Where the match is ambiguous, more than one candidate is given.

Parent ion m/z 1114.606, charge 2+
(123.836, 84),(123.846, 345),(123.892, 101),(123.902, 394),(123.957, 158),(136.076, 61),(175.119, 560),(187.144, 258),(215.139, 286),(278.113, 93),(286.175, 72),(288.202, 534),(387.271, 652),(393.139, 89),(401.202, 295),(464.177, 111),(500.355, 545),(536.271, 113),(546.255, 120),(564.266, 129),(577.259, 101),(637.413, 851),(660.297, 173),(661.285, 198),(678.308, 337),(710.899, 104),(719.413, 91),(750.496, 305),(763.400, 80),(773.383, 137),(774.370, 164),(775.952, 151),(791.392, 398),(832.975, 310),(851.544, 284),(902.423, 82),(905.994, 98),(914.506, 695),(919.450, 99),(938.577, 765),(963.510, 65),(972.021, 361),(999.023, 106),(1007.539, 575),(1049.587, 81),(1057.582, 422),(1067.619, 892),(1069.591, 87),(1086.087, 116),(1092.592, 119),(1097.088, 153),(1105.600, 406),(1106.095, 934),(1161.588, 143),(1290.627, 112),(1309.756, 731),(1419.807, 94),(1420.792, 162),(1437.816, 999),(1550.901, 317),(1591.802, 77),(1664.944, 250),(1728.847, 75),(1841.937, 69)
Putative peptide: TLADYNIQK[GG]ESTLHLVLR (confidence 50%) / TLADYNIQK[GG]ESTLHLVIR (confidence 50%)
The I/L forms fit the peaks equally well.
Precursor neutral mass: 2227.197 Da
Assignments (top candidate):
(123.836, 84) <?>,(123.846, 345) <?>,(123.892, 101) <?>,(123.902, 394) <?>,(123.957, 158) <?>,(136.076, 61) <imm. Y>,(175.119, 560) <y1+>,(187.144, 258) <a2+>,(215.139, 286) <b2+>,(278.113, 93) <internal YN>,(286.175, 72) <b3+>,(288.202, 534) <y2+>,(387.271, 652) <y3+>,(393.139, 89) <internal DYN>,(401.202, 295) <b4+>,(464.177, 111) <internal ADYN>,(500.355, 545) <y4+>,(536.271, 113) <a5+>,(546.255, 120) <b5-H2O+>,(564.266, 129) <b5+>,(577.259, 101) <?>,(637.413, 851) <y5+>,(660.297, 173) <b6-H2O+>,(661.285, 198) <b6-NH3+>,(678.308, 337) <b6+>,(710.899, 104) <y11-NH3++>,(719.413, 91) <y11++>,(750.496, 305) <y6+>,(763.400, 80) <a7+>,(773.383, 137) <b7-H2O+>,(774.370, 164) <b7-NH3+>,(775.952, 151) <y12++>,(791.392, 398) <b7+>,(832.975, 310) <y13++>,(851.544, 284) <y7+>,(902.423, 82) <b8-NH3+>,(905.994, 98) <y14-NH3++>,(914.506, 695) <y14++>,(919.450, 99) <b8+>,(938.577, 765) <y8+>,(963.510, 65) <y15-NH3++>,(972.021, 361) <y15++>,(999.023, 106) <y16-NH3++>,(1007.539, 575) <y16++>,(1049.587, 81) <?>,(1057.582, 422) <?>,(1067.619, 892) <y9+>,(1069.591, 87) <?>,(1086.087, 116) <?>,(1092.592, 119) <?>,(1097.088, 153) <?>,(1105.600, 406) <parent-H2O++>,(1106.095, 934) <parent-NH3++>,(1161.588, 143) <b9+>,(1290.627, 112) <b10+>,(1309.756, 731) <y10+>,(1419.807, 94) <y11-H2O+>,(1420.792, 162) <y11-NH3+>,(1437.816, 999) <y11+>,(1550.901, 317) <y12+>,(1591.802, 77) <b13+>,(1664.944, 250) <y13+>,(1728.847, 75) <b14+>,(1841.937, 69) <b15+>

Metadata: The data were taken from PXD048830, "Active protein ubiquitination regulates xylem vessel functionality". In terms of species, the sample is from Arabidopsis thaliana. Arabidopsis seedlings carrying inducible VND7-VP16-GR, vector control, and seiv6 or seiv9 suppressor mutants were treated with dexamethasone or DMSO for 6 h. Ubiquitinated peptides were enriched and profiled to see how VND7 induction changes ubiquitination and how seiv mutations disturb it. Enzyme: trypsin. These are HCD spectra acquired on Q Exactive Plus.